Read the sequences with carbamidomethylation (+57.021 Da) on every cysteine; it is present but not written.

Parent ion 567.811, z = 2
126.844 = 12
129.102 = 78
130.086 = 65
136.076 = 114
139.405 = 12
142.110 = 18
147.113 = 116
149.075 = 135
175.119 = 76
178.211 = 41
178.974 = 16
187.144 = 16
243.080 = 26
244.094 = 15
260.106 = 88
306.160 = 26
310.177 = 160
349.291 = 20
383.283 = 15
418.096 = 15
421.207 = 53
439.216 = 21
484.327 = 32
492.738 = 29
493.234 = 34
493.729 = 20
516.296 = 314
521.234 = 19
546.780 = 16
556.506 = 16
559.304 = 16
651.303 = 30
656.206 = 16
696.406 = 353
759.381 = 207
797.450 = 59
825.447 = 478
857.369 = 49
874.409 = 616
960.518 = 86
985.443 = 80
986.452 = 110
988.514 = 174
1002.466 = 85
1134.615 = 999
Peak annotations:
ion	m/z
y1	147.11
y2	310.18
y3	439.22
y5	651.30
b3	383.28
b4	484.33
b6	696.41
b7	825.45
b8	988.51
y1-18	129.10
y1-17	130.09
y3-18	421.21
y8-18	960.52
a7	797.45
precursor-17(2+)	559.30
precursor	1134.62
Y immonium	136.08
Hits:
1. RLLTPDEYK [near certain, 98%]
Intensity explained: 57%
Backbone bonds with an ion: 5 of 8
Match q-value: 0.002
Organism: Trichoplusia ni
Stretches of unproven order: R1-L3, P5-D6

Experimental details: The study's record names Spodoptera frugiperda and Trichoplusia ni. Recorded for this sample: strain: High Five; material: cells; extract: tryptic peptides, high pH reversed-phase prefractionated; method: MaxQuant Andromeda peak list, HCD FTMS. Digested with trypsin. Where isotope peaks gave a fragment's charge, it was converted to its singly charged m/z.